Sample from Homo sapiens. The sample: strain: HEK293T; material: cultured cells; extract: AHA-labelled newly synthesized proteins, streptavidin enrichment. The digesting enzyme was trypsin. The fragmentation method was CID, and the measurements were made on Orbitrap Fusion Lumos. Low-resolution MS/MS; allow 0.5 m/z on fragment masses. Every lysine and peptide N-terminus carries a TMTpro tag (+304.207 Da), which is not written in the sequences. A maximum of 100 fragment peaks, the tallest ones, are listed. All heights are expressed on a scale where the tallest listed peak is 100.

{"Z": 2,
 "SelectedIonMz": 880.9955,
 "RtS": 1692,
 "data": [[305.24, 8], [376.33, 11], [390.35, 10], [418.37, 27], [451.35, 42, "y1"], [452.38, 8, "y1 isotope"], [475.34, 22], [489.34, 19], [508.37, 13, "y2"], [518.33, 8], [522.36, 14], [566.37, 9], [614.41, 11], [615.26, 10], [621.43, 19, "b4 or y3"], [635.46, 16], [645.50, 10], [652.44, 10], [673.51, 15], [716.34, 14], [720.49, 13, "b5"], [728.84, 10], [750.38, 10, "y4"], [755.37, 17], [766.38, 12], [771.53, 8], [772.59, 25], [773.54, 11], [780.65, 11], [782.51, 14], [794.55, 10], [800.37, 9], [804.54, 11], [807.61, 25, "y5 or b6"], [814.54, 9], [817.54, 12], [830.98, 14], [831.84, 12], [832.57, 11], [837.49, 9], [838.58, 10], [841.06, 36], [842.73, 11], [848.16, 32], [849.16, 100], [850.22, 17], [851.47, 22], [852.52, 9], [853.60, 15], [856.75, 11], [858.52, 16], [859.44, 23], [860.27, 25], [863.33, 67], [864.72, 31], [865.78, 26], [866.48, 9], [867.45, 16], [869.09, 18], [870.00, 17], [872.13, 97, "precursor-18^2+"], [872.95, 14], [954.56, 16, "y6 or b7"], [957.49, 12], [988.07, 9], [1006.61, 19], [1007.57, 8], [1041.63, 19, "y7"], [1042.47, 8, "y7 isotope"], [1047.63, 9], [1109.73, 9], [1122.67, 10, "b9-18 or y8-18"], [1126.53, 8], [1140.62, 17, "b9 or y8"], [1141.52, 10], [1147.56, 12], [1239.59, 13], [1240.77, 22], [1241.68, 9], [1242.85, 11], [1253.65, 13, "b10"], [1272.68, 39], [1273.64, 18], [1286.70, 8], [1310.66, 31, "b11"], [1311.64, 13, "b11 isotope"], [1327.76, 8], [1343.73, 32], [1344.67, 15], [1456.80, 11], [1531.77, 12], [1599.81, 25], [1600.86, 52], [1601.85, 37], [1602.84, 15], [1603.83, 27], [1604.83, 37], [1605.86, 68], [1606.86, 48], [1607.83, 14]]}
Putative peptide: GSATVSFGELGK 0.90
Modified residues: only the fixed ones | Elemental formula: C66[13C]14H131N15[15N]4O24 | Calculated monoisotopic mass: 1759.9965 Da | Error: -11.4 ppm | Share of listed intensity explained: 19% | Backbone bonds with an ion: 4 of 11 | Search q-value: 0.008 | From protein: Arginine-hydroxylase NDUFAF5, mitochondrial (NDUFAF5, Q5TEU4) | Taxon: Homo sapiens | Neutral mass: 1759.976 Da | Residues whose order the peaks leave open: G1-V5, S6-G8, E9-L10